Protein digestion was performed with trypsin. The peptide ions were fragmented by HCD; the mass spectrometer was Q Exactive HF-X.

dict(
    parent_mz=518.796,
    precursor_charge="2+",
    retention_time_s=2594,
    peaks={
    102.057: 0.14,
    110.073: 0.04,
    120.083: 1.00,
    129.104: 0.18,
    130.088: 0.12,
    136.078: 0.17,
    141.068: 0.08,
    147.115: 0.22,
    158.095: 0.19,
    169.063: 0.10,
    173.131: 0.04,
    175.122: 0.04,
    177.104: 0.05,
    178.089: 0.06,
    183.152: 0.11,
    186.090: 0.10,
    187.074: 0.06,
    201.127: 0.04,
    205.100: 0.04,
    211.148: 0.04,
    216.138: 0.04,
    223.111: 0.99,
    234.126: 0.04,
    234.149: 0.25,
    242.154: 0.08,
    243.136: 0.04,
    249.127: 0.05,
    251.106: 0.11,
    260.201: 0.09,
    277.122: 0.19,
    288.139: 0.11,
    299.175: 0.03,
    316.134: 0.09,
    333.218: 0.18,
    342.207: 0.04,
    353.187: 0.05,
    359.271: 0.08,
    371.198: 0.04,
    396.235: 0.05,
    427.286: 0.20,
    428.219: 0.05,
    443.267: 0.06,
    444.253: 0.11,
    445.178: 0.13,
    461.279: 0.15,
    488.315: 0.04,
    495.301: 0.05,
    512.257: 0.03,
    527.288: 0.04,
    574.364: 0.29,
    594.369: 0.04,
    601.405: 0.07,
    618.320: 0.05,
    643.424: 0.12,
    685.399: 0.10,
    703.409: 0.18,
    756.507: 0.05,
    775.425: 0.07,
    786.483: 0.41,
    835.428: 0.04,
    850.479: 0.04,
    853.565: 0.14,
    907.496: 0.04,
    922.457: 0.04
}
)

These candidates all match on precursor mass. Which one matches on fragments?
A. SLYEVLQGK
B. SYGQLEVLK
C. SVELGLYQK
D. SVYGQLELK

B - SYGQLEVLK. b and y ions matched to peaks: 2 for A, 6 for B, 2 for C and 3 for D.

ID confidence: 99%
Ions assigned: imm(E) = 102.057 | y(1)-H2O = 129.104 | y(1)-NH3 = 130.088 | imm(Y) = 136.078 | y(1) = 147.115 | a(2) = 223.111 | b(2) = 251.106 | y(2) = 260.201 | internal GQL = 299.175 | internal LEV = 342.207 | internal QLE-H2O = 353.187 | y(3) = 359.271 | internal QLE = 371.198 | internal GQLE = 428.219 | y(4) = 488.315 | y(5) = 601.405 | y(7) = 786.483
Further peaks fit a co-eluting peptide: EGFELQVSK, 2+, precursor 518.78. Ions: b(2) = 187.074 | y(2) = 234.149 | y(3) = 333.218 | y(4) = 461.279 | y(5) = 574.364 | y(6) = 703.409 | y(7) = 850.479 | y(8) = 907.496